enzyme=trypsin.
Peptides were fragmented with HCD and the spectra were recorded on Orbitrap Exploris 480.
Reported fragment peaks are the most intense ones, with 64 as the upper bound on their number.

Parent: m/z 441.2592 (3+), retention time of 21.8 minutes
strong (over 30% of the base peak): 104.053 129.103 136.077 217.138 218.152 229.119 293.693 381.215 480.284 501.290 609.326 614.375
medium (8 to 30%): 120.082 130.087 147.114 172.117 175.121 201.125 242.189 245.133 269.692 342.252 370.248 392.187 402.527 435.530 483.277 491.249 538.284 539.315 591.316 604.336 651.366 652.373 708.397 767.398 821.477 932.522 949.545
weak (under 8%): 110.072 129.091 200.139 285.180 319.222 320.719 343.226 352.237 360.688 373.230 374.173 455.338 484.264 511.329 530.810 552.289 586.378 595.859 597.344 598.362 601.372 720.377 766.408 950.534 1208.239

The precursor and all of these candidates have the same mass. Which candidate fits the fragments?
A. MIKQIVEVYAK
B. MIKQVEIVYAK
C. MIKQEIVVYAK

Answer: A

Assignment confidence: firm, 99%
What each peak is: y1-H2O = 129.10; y5 = 609.33; y3 = 381.22; a2 = 217.14; imm. M = 104.05; b5 = 614.38; b4 = 501.29; y4 = 480.28; y2 = 218.15; imm. Y = 136.08; internal VE = 229.12; y6 = 708.40; y1 = 147.11; y2-NH3 = 201.13; y9²⁺ = 539.32; internal IKQ = 370.25; y5-H2O = 591.32; y8 = 949.55; b2 = 245.13; y1-NH3 = 130.09; internal EVY = 392.19; b4-H2O = 483.28; y7 = 821.48; internal IK = 242.19; y8-NH3 = 932.52; internal VEVY = 491.25; y10²⁺ = 595.86; y9-NH3²⁺ = 530.81; a5 = 586.38; b3 = 373.23; y2-H2O = 200.14; b5-NH3 = 597.34; b4-NH3 = 484.26; internal EVY-H2O = 374.17